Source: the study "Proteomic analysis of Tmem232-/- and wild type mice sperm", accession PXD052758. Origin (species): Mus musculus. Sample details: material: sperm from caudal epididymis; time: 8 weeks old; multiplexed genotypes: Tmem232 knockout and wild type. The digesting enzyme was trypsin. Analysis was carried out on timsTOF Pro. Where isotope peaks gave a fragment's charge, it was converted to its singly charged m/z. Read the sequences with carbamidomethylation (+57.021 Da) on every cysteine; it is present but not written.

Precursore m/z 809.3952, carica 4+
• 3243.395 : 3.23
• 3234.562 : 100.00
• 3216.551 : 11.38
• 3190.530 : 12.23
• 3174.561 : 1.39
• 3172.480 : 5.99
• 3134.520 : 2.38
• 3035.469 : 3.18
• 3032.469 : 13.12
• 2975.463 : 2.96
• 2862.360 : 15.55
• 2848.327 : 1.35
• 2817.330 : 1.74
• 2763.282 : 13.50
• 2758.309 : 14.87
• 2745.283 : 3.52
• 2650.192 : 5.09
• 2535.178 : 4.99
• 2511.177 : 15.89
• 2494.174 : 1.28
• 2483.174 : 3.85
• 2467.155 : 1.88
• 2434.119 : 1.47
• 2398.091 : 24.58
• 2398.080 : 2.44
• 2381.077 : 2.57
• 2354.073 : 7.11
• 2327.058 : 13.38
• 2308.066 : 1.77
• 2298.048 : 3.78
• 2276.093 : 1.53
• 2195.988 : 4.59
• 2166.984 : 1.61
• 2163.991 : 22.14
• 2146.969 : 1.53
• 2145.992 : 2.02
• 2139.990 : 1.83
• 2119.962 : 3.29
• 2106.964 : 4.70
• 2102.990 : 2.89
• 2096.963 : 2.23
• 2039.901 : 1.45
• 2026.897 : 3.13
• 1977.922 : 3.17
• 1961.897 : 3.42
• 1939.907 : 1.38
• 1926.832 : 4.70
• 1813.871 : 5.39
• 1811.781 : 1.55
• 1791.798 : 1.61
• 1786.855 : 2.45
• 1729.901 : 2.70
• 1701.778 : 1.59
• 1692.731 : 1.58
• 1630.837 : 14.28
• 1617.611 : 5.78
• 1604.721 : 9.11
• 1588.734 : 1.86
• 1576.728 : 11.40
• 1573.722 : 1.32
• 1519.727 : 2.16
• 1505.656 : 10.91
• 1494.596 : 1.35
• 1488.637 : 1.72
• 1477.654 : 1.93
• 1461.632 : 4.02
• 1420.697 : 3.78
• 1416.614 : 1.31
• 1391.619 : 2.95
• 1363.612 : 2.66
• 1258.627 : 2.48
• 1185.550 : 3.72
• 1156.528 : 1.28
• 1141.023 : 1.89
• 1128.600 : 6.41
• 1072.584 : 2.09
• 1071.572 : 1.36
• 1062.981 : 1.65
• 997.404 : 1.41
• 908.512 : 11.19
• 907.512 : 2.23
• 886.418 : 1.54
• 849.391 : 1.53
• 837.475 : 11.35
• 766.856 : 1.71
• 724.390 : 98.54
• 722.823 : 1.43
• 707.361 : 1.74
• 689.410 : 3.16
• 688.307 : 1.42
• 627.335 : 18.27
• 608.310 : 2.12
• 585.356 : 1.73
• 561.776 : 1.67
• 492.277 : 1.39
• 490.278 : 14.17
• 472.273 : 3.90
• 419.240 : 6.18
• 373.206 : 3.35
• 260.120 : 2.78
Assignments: 3234.562 precursor | 724.390 y6 | 2398.091 b23 | 2163.991 b21 | 627.335 y5 | 2511.177 b24 | 2862.360 y26 | 1630.837 y14 | 490.278 y4 | 2763.282 y25 | 2327.058 b22 | 3032.469 y28 | 1576.728 a16 | 837.475 y7 | 908.512 y8 | 1505.656 b15 | 1604.721 b16 | 1128.600 y10 | 419.240 y3 | 2650.192 y24 | 2535.178 y23 | 2106.964 b20 | 472.273 b5 | 2483.174 a24 | 1420.697 y12 | 2745.283 b26 | 373.206 b4 | 1977.922 b19 | 2975.463 y27 | 1391.619 b14 | 260.120 b3 | 1729.901 y15 | 1363.612 a14 | 2381.077 b23-NH3 | 2145.992 b21-H2O | 1477.654 a15 | 707.361 y6-NH3 | 585.356 b6 | 1488.637 b15-NH3 | 1701.778 b17 | 2146.969 b21-NH3 | 997.404 b10 | 1071.572 y9 | 2494.174 b24-NH3
Peptide matches:
- TTGIVLDSGDGVTHNVPIYEGYALPHAIMR with a calcium ion in place of two protons (+37.947 Da) (unlocalised), 90%